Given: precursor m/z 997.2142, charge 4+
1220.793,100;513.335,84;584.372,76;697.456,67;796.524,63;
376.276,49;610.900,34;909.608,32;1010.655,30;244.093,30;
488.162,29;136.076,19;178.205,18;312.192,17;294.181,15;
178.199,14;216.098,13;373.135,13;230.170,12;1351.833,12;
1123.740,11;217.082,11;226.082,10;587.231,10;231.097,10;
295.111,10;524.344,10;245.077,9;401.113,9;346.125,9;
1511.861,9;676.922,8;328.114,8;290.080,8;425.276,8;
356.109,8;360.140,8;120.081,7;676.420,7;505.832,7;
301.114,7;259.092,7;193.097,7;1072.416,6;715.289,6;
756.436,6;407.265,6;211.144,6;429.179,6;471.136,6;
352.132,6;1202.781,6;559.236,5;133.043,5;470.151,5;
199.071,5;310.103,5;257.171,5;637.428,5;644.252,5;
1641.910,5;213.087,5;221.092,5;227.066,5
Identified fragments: 120.08 (F immonium) | 133.04 (C(cam) immonium) | 136.08 (Y immonium) | 193.10 (internal-GY-28) | 199.07 (internal-TD-18) | 211.14 (internal-PL) | 213.09 (internal-ET-18) | 216.10 (a2) | 217.08 (internal-TD) | 221.09 (internal-GY) | 226.08 (b2-18) | 227.07 (b2-17) | 230.17 (whole tag) | 231.10 (internal-ET) | 244.09 (b2) | 245.08 (internal-ED) | 257.17 (y2(2+)) | 259.09 (internal-EE) | 290.08 (internal-EC[+57.0215]) | 294.18 (internal-PLT-18) | 295.11 (internal-M[+15.9949]F) | 301.11 (internal-GDQ) | 312.19 (internal-PLT) | 328.11 (internal-TDE-18) | 346.13 (internal-TDE) | 352.13 (internal-M[+15.9949]FG) | 356.11 (b3-17) | 360.14 (internal-ETE) | 373.14 (b3) | 376.28 (y1) | 425.28 (internal-PLTI) | 470.15 (b4-18) | 471.14 (b4-17) | 488.16 (b4) | 505.83 (y7(2+)) | 513.34 (y2) | 524.34 (internal-PLTIV) | 559.24 (a5) | 584.37 (y3) | 587.23 (b5) | 610.90 (y9(2+)) | 637.43 (internal-PLTIVL) | 644.25 (b6) | 676.42 (y10(2+)) | 676.92 (y10(2+) 13C) | 697.46 (y4) | 715.29 (b7) | 756.44 (y11(2+)) | 796.52 (y5) | 909.61 (y6) | 1010.66 (y7) | 1072.42 (b11) | 1123.74 (y8) | 1202.78 (y9-18) | 1220.79 (y9) | 1351.83 (y10) | 1511.86 (y11)
Best hit: NEEDVGAGDQGLM[+15.9949]FGYATDETEEC[+57.0215]MPLTIVLAHK[+229.1629] [0.99]
Modifications: oxidation on M13, carbamidomethylation on C24 and a TMT 6/10/11-plex tag on K34
Calculated monoisotopic mass: 3984.8270 Da
Precursor mass error: +0.2 ppm
Matched intensity: 94%
Backbone bonds with an ion: 18 of 33
Source protein: S-adenosylmethionine synthase isoform type-1 (Mat1a, Q91X83)
Position in protein: 127-160
Precursor neutral mass: 3984.828 Da
Residues whose order the peaks leave open: N1-E2, G8-G11, L12-E23

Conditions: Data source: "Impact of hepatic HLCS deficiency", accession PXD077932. The origin of the sample is Mus musculus. Peptides were produced with trypsin as the protease. Instrument and fragmentation method: Orbitrap Fusion Lumos, HCD.